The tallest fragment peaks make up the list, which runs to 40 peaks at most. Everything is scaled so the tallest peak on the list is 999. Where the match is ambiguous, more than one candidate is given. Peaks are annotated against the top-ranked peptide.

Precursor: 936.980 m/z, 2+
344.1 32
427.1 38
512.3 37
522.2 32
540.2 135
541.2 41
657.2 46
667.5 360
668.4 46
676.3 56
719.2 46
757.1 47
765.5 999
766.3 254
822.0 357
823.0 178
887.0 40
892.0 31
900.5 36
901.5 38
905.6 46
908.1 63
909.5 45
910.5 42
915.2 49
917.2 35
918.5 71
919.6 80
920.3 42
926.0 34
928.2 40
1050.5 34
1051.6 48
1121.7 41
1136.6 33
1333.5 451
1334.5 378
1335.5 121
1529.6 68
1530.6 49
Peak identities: 765.5 y14++, 1333.5 y12, 1334.5 y12 isotope, 667.5 y12++, 822.0 y15++, 540.2 b5, 1529.6 y14, 676.3 y6, 1530.6 y14 isotope, 541.2 b5 isotope, 512.3 a5, 1050.5 b10, 522.2 b5-H2O, 344.1 b3
Putative peptide: TELPVPDNALFC[+57.0215]GALQK
Certainty: 90%
Elemental formula: C83H133N21O26S | Theoretical neutral mass: 1871.9451 Da | Share of listed intensity explained: 66% | Cleavages seen: 5 of 16 | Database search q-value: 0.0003 | Stretches of unproven order: T1-E2, P4-V5, P6-L10, C12-K17

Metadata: Proteins were proteolysed with trypsin. Fragmented by CID. Fragment masses are of low resolution, good to about 0.5 m/z.